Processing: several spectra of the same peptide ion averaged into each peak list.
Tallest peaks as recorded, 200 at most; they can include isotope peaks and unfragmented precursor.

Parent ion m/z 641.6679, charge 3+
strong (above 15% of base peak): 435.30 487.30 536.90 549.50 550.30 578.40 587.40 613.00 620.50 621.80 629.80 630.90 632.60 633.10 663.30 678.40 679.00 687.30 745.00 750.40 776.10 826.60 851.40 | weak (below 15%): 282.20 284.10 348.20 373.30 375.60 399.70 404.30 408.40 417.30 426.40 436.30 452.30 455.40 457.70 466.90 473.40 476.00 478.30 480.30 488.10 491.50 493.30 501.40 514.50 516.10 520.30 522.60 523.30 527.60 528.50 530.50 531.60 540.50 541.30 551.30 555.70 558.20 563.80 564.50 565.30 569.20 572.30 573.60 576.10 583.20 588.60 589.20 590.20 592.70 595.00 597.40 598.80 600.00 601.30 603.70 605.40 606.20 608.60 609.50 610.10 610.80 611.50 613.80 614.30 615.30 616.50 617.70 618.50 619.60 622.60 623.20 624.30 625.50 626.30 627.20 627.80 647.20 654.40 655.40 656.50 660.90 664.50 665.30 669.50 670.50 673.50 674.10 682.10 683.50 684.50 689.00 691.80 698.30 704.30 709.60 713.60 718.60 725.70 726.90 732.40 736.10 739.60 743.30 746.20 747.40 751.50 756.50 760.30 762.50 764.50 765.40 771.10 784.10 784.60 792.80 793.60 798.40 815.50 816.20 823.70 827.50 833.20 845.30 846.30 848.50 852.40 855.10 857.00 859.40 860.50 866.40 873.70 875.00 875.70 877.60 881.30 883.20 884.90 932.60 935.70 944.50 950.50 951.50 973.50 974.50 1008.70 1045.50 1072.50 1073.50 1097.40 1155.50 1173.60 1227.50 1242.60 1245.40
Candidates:
  KGTLTDPIM[Oxidation]VTSLDPYR (99%)
Formula: C84H139N21O28S; Monoisotopic mass: 1921.9819 Da; Protein: Cytochrome c oxidase subunit 4, mitochondrial (cox4, P79010)
Ion assignments:
m/z 435.30: y3
m/z 436.30: y3 iso1
m/z 487.30: b9²⁺
m/z 501.40: b5
m/z 536.90: b10²⁺
m/z 549.50: y9²⁺
m/z 550.30: y4
m/z 551.30: y4 iso1
m/z 578.40: b11-H2O²⁺
m/z 587.40: b11²⁺
m/z 621.80: b12-H2O²⁺
m/z 663.30: y5
m/z 678.40: b13-H2O²⁺
m/z 687.30: b13²⁺
m/z 732.40: y6-H2O
m/z 745.00: b14²⁺
m/z 750.40: y6
m/z 751.50: y6 iso1
m/z 826.60: b8
m/z 827.50: b8 iso1
m/z 851.40: y7
m/z 852.40: y7 iso1
m/z 950.50: y8
m/z 951.50: y8 iso1
m/z 973.50: b9
m/z 974.50: b9 iso1
m/z 1072.50: b10
m/z 1073.50: b10 iso1

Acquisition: Taxon: Schizosaccharomyces pombe. The method of fragmentation was CID. Fragment m/z values are accurate only to about 0.5.